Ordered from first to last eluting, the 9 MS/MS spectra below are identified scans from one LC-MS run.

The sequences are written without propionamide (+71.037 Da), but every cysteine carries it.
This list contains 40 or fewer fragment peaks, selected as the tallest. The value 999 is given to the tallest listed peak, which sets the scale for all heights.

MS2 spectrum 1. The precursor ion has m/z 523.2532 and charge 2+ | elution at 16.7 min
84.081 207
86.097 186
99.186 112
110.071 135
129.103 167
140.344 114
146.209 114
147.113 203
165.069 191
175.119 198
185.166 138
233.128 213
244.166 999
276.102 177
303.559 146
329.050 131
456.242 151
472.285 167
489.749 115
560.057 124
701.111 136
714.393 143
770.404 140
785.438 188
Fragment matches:
147.11  y1
244.17  y2
456.24  y4
770.40  y7
276.10  b2
129.10  y1-H2O
84.08  Imm-K-NH3
86.10  Imm-L/I
Rank 1: M(+15.99)QSLNPDPK [99%]
Chemical formula: C43H72N12O16S
Mass error: +0.8 ppm
Backbone bonds with an ion: 4 of 8

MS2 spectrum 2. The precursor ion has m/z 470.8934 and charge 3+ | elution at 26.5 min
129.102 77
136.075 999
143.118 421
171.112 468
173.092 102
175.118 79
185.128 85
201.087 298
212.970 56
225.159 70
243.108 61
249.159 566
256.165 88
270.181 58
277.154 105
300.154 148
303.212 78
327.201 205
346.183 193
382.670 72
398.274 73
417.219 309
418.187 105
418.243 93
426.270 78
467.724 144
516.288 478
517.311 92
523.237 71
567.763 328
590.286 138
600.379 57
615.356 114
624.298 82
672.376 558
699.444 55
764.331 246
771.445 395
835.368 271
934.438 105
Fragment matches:
303.21  y2
418.24  y3
590.29  y5
764.33  y6
382.67  y6^2+
835.37  y7
418.19  y7^2+
934.44  y8
467.72  y8^2+
567.76  y10^2+
624.30  y11^2+
277.15  b2
129.10  y1-H2O
523.24  y9-H2O^2+
249.16  a2
173.09  AE-CO internal
185.13  LA internal
201.09  AE internal
300.15  AEV internal
136.08  Imm-Y
Rank 1: YLAEVACGDDRK [99%]
Chemical formula: C59H95N17O21S
Mass error: -1.8 ppm
Backbone bonds with an ion: 8 of 11
Apparently also in the isolation window: AVVGVVAGGGR, charge 2, m/z 471.28; its peaks: b2 171.11, y1 175.12, b3 270.18, b4 327.20, y4 346.18, y5 417.22, b5 426.27, y6 516.29, y7 615.36, y8 672.38, y9 771.45

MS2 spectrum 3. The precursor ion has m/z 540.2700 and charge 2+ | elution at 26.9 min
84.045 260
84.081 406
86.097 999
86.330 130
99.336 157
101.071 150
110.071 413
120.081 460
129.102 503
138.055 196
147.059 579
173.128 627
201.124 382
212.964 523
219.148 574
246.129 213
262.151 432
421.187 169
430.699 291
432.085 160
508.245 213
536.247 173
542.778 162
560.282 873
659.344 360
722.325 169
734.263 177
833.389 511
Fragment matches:
262.15  y2
560.28  y6
659.34  y7
833.39  y8
421.19  b3
219.15  a2
120.08  Imm-F
Rank 1: FVCVGGSPSR [90%]
Chemical formula: C46H74N14O14S
Mass error: +2.3 ppm
Backbone bonds with an ion: 4 of 9
Species: Bos taurus

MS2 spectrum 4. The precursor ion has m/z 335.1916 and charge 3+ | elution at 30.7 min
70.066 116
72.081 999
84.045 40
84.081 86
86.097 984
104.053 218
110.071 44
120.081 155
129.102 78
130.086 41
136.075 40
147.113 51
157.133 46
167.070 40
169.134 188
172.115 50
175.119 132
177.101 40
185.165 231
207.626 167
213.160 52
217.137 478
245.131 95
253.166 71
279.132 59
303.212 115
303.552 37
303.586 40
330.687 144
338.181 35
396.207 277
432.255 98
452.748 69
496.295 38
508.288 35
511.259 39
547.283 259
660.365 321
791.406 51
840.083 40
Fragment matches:
147.11  y1
660.37  y8
330.69  y8^2+
791.41  y9
396.21  y9^2+
452.75  y10^2+
213.16  b2
129.10  y1-H2O
130.09  y1-NH3
185.17  a2
217.14  IM-CO internal
245.13  IM internal
72.08  Imm-V
84.08  Imm-K-NH3
86.10  Imm-L/I
104.05  Imm-M
Rank 1: VIMVGSGGVGK [90%]
Chemical formula: C43H78N12O13S
Mass error: -0.2 ppm
Backbone bonds with an ion: 4 of 10

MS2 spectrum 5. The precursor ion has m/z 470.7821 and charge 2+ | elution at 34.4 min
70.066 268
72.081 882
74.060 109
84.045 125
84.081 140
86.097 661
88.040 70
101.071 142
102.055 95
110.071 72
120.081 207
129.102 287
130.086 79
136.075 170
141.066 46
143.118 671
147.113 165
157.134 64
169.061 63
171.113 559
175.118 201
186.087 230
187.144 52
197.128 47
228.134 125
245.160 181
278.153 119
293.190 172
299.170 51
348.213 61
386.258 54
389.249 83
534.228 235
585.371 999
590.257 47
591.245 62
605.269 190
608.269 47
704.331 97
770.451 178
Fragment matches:
175.12  y1
389.25  y3
585.37  y5
293.19  y5^2+
770.45  y7
171.11  b2
228.13  b3
348.21  y6-H2O^2+
143.12  a2
186.09  GQ internal
197.13  PV internal
299.17  LGQ internal
70.07  Imm-P
72.08  Imm-V
74.06  Imm-T
84.05  Imm-Q-NH3
86.10  Imm-L/I
101.07  Imm-Q
Rank 1: GLGQPVTLR [99%]
Chemical formula: C41H73N13O12
Mass error: -0.5 ppm
Backbone bonds with an ion: 5 of 8
Species: Bos taurus
Apparently also in the isolation window: RFDDAVVQSDMK, charge 3, m/z 470.89; its peaks: y1 147.11, y2 278.15, b4 534.23, b5 605.27, y5 608.27, b6 704.33

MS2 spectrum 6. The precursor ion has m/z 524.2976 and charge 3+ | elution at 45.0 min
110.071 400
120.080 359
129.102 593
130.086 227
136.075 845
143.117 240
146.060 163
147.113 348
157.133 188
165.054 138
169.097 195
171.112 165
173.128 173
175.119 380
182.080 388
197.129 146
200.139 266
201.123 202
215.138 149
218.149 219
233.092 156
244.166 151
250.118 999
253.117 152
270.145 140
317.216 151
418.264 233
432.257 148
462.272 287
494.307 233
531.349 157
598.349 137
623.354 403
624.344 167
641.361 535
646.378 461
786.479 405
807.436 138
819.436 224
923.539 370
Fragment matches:
147.11  y1
218.15  y2
317.22  y3
418.26  y4
531.35  y5
641.36  b5
129.10  y1-H2O
130.09  y1-NH3
200.14  y2-H2O
201.12  y2-NH3
494.31  b4-H2O
623.35  b5-H2O
807.44  b7-H2O
215.14  a2
Rank 1: ELRLEPSNTLTVAK [90%]
Chemical formula: C68H119N19O23
Mass error: -1.0 ppm
Backbone bonds with an ion: 6 of 13
Species: Bos taurus

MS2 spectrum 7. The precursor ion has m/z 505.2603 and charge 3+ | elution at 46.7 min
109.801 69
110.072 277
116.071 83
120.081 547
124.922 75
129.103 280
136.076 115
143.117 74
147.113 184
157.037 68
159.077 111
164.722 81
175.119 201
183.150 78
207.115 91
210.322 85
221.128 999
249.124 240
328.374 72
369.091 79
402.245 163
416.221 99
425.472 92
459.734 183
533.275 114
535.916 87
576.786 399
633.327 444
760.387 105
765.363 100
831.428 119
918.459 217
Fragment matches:
175.12  y1
402.25  y3
760.39  y6
831.43  y7
416.22  y7^2+
918.46  y8
459.73  y8^2+
533.28  y9^2+
576.79  y10^2+
633.33  y11^2+
249.12  b2
221.13  a2
159.08  SA internal
120.08  Imm-F
Rank 1: TFLSFSADKDVQR [99%]
Chemical formula: C67H104N18O22
Mass error: +1.2 ppm
Backbone bonds with an ion: 8 of 12
Species: Bos taurus

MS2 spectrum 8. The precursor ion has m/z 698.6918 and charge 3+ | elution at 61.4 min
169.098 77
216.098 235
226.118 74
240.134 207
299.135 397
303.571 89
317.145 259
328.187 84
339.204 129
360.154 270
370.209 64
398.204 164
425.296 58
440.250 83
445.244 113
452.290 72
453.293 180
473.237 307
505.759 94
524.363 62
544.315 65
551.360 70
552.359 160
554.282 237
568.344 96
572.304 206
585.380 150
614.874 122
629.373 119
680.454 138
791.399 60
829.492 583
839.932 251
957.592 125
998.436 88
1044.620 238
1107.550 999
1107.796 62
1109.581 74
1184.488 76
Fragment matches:
629.37  y7
505.76  y10^2+
1107.55  y11
554.28  y11^2+
791.40  y15^2+
839.93  y16^2+
216.10  b2
317.15  b3
299.14  b3-H2O
398.20  b4-H2O
328.19  DLV internal
360.15  PFD internal
445.24  TVPF internal
473.24  PFDL internal
572.30  PFDLV internal
Rank 1: TNTVPFDLVPHEDGAGVAVR [90%]
Chemical formula: C92H144N26O30
Mass error: -0.3 ppm
Backbone bonds with an ion: 7 of 19
Species: Bos taurus

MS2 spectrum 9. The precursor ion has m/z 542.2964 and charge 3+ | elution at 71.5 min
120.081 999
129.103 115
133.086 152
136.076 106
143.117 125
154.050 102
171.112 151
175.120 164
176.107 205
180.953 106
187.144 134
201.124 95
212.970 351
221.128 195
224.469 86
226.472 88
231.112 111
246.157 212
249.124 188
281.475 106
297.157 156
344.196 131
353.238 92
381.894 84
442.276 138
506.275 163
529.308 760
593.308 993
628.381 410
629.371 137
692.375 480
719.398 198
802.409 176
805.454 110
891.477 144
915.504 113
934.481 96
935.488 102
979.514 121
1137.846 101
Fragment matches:
175.12  y1
246.16  y2
506.28  y4
593.31  y5
297.16  y5^2+
692.38  y6
805.45  y7
249.12  b2
442.28  y4-CH4SO
529.31  y5-CH4SO
628.38  y6-CH4SO
231.11  b2-H2O
344.20  b3-H2O
802.41  b9-H2O
221.13  a2
143.12  LG-CO internal
171.11  LG internal
201.12  LS internal
120.08  Imm-F
Rank 1: FTLGLSGGSLVSM(+15.99)LAR [90%]
Chemical formula: C71H121N19O22S
Mass error: +1.2 ppm
Backbone bonds with an ion: 7 of 15
Species: Bos taurus

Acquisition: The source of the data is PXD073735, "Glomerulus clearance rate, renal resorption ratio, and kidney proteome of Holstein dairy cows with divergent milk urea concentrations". Species of origin: Bos taurus. Protease for the digest: trypsin. Note that the instrument was Q Exactive HF.